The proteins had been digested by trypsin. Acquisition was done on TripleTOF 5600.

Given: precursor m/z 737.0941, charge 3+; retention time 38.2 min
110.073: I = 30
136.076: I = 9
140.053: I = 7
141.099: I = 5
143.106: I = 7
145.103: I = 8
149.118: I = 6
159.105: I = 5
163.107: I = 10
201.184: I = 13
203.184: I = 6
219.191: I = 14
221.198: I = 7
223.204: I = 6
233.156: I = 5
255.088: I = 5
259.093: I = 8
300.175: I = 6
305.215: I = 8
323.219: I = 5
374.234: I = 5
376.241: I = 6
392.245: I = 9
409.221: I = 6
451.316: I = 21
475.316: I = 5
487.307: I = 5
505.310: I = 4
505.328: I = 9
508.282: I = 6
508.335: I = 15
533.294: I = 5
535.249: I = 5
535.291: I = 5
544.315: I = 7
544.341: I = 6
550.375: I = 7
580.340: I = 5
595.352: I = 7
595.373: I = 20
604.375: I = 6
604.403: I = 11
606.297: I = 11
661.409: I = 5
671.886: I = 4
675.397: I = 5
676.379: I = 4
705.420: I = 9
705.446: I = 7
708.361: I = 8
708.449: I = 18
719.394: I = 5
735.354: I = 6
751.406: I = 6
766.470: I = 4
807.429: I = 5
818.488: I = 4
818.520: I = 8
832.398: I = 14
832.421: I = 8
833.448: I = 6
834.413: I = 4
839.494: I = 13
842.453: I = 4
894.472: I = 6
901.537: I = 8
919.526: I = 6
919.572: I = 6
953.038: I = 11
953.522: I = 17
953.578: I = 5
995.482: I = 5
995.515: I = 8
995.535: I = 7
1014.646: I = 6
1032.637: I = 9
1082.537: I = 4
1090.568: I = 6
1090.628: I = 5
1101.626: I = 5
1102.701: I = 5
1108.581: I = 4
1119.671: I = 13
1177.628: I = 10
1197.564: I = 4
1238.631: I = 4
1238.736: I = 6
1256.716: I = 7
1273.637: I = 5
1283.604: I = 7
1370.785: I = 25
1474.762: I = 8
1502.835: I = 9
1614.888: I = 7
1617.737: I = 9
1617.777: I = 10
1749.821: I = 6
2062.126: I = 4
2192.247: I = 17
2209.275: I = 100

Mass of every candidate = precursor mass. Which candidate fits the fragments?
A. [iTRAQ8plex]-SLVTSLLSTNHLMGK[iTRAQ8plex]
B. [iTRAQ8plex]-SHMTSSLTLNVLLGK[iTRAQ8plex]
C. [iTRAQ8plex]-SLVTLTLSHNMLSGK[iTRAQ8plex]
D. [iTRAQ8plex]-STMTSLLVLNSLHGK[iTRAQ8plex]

Candidate C, [iTRAQ8plex]-SLVTLTLSHNMLSGK[iTRAQ8plex]. Series b and y, matched ions: 6 for A, 3 for B, 16 for C and 3 for D.

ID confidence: secure
Identified fragments: imm. H = 110.073 | b1 = 392.245 | y1 = 451.316 | b2 = 505.328 | y2 = 508.335 | y3 = 595.373 | b3 = 604.403 | b4 = 705.446 | y4 = 708.449 | b5 = 818.520 | y5 = 839.494 | b6 = 919.572 | y6 = 953.522 | b7-H2O = 1014.646 | b8 = 1119.671 | y8 = 1177.628 | b9-H2O = 1238.736 | b10 = 1370.785 | b12 = 1614.888 | prec = 2209.275